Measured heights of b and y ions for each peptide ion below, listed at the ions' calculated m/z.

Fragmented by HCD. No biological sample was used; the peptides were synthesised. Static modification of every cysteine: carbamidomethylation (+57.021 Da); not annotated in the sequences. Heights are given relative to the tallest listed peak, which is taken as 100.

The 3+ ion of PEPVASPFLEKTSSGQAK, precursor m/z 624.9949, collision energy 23
227.103   32 "b(2)" | 646.846   2 "y(12) 2+" | 678.346   2 "b(7)" | 690.362   2 "y(13) 2+" | 725.880   9 "y(14) 2+" | 775.415   2 "y(15) 2+" | 823.941   100 "y(16) 2+" | 888.462   2 "y(17) 2+"

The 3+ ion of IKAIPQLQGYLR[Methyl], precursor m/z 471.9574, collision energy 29
189.135   14 "y(1)" | 242.186   7 "b(2)" | 262.184   1 "b(5) 2+" | 302.219   12 "y(2)" | 313.223   15 "b(3)" | 325.685   1 "y(5) 2+" | 326.213   12 "b(6) 2+" | 426.307   21 "b(4)"
465.282   10 "y(3)" | 494.782   34 "y(8) 2+" | 522.303   100 "y(4)" | 613.369   2 "b(11) 2+" | 650.362   64 "y(5)" | 651.419   36 "b(6)" | 763.446   39 "y(6)" | 891.505   5 "y(7)"
988.557   2 "y(8)"

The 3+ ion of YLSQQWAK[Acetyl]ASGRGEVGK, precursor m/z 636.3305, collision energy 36
147.113   41 "y(1)" | 204.134   53 "y(2)" | 277.155   46 "b(2)" | 303.203   14 "y(3)" | 364.187   9 "b(3)" | 430.733   33 "y(9) 2+" | 515.786   34 "y(10) 2+" | 551.304   49 "y(11) 2+"
644.344   58 "y(12) 2+" | 702.389   15 "y(7)" | 708.373   15 "y(13) 2+" | 772.402   13 "y(14) 2+" | 789.421   85 "y(8)" | 815.918   55 "y(15) 2+" | 860.458   100 "y(9)" | 872.460   10 "y(16) 2+"
1030.564   74 "y(10)" | 1101.601   98 "y(11)" | 1287.680   65 "y(12)" | 1415.739   14 "y(13)"

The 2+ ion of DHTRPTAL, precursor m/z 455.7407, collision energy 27
132.102   13 "y(1)" | 203.139   8 "y(2)" | 253.093   12 "b(2)" | 354.141   5 "b(3)" | 354.675   9 "b(6) 2+" | 390.193   30 "b(7) 2+" | 398.227   37 "y(7) 2+" | 401.239   14 "y(4)"
510.242   11 "b(4)" | 557.341   14 "y(5)" | 658.388   100 "y(6)" | 708.342   5 "b(6)" | 779.379   14 "b(7)" | 795.447   1 "y(7)"

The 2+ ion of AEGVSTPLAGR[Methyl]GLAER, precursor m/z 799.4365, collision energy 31
175.119   36 "y(1)" | 201.087   6 "b(2)" | 258.108   20 "b(3)" | 304.162   2 "y(2)" | 357.177   12 "b(4)" | 375.199   2 "y(3)" | 527.312   15 "y(10) 2+" | 545.304   15 "y(5)"
577.836   3 "y(11) 2+" | 699.397   100 "y(14) 2+" | 763.918   3 "y(15) 2+" | 772.442   2 "y(7)" | 826.430   7 "b(9)" | 1053.616   11 "y(10)" | 1223.674   6 "b(13)" | 1241.696   2 "y(12)"
1423.754   27 "b(15)"

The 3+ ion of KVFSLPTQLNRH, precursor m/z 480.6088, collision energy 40
156.077   80 "y(1)" | 228.171   12 "b(2)" | 270.156   5 "y(4) 2+" | 312.178   12 "y(2)" | 375.239   8 "b(3)" | 384.709   10 "y(6) 2+" | 426.221   53 "y(3)" | 433.236   47 "y(7) 2+"
462.271   15 "b(4)" | 489.778   7 "y(8) 2+" | 533.294   2 "y(9) 2+" | 539.305   82 "y(4)" | 575.355   72 "b(5)" | 667.363   63 "y(5)" | 768.411   65 "y(6)" | 773.456   3 "b(7)"
865.464   100 "y(7)" | 978.548   5 "y(8)" | 1065.580   10 "y(9)"

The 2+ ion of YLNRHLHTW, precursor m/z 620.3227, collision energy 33
205.097   22 "y(1)" | 306.145   45 "y(2)" | 443.204   27 "y(3)" | 467.754   66 "b(7) 2+" | 518.278   36 "b(8) 2+" | 547.299   19 "b(4)" | 684.358   31 "b(5)" | 797.442   100 "b(6)"
934.501   42 "b(7)" | 963.491   18 "y(7)"

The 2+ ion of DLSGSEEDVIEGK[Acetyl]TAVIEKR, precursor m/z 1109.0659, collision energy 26
175.119   23 "y(1)" | 229.118   5 "b(2)" | 303.214   38 "y(2)" | 432.257   28 "y(3)" | 460.204   6 "b(5)" | 545.341   40 "y(4)" | 644.409   19 "y(5)" | 715.446   25 "y(6)"
718.289   9 "b(7)" | 816.494   35 "y(7)" | 833.316   34 "b(8)" | 879.468   7 "y(15) 2+" | 922.984   18 "y(16) 2+" | 932.384   44 "b(9)" | 951.494   40 "y(17) 2+" | 986.599   9 "y(8)"
995.010   65 "y(18) 2+" | 1043.621   88 "y(9)" | 1045.468   21 "b(10)" | 1051.552   34 "y(19) 2+" | 1172.663   100 "y(10)" | 1174.511   18 "b(11)" | 1285.747   80 "y(11)" | 1384.816   30 "y(12)"
1499.843   25 "y(13)" | 1628.885   15 "y(14)"

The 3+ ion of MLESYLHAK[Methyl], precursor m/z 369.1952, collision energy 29
161.128   24 "y(1)" | 185.116   14 "y(3) 2+" | 232.166   57 "y(2)" | 241.658   9 "y(4) 2+" | 245.132   9 "b(2)" | 323.190   10 "y(5) 2+" | 366.706   14 "y(6) 2+" | 369.224   100 "y(3)"
482.309   55 "y(4)" | 487.769   2 "y(8) 2+" | 645.372   33 "y(5)" | 732.404   91 "y(6)" | 861.446   31 "y(7)"

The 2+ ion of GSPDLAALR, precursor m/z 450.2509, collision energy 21
145.061   3 "b(2)" | 359.240   2 "y(3)" | 378.224   100 "y(7) 2+" | 421.740   1 "y(8) 2+" | 430.277   6 "y(4)" | 470.225   2 "b(5)" | 543.361   4 "y(5)" | 658.388   4 "y(6)"
755.441   10 "y(7)"

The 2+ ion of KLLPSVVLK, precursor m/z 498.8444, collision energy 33
147.113   20 "y(1)" | 242.186   12 "b(2)" | 260.197   18 "y(2)" | 321.713   5 "y(6) 2+" | 355.270   16 "b(3)" | 359.265   13 "y(3)" | 369.250   3 "b(7) 2+" | 378.255   2 "y(7) 2+"
458.334   4 "y(4)" | 539.355   2 "b(5)" | 545.366   5 "y(5)" | 638.424   11 "b(6)" | 642.419   100 "y(6)" | 737.492   18 "b(7)" | 755.503   63 "y(7)" | 850.576   4 "b(8)"
868.587   30 "y(8)"

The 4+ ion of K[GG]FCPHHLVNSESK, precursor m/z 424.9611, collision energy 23
147.113   4 "y(1)" | 225.613   4 "y(4) 2+" | 234.145   34 "y(2)" | 262.123   1 "b(5) 3+" | 275.626   5 "b(3) 2+" | 282.635   6 "y(5) 2+" | 332.169   2 "y(6) 2+" | 345.504   4 "b(7) 3+"
350.849   4 "y(9) 3+" | 363.187   6 "y(3)" | 378.527   8 "b(8) 3+" | 383.200   6 "y(10) 3+" | 390.214   12 "b(2)" | 416.542   7 "b(9) 3+" | 436.544   5 "y(11) 3+" | 445.552   5 "b(10) 3+"
450.219   27 "y(4)" | 457.241   11 "y(8) 2+" | 461.211   35 "b(6) 2+" | 485.566   3 "y(12) 3+" | 488.566   2 "b(11) 3+" | 517.753   62 "b(7) 2+" | 525.770   13 "y(9) 2+" | 550.244   4 "b(3)"
564.262   100 "y(5)" | 567.287   18 "b(8) 2+" | 574.296   66 "y(10) 2+" | 624.309   10 "b(9) 2+" | 654.312   11 "y(11) 2+" | 663.331   8 "y(6)" | 667.825   5 "b(10) 2+" | 727.846   12 "y(12) 2+"
732.346   2 "b(11) 2+" | 776.415   6 "y(7)" | 784.356   3 "b(5)" | 913.474   6 "y(8)"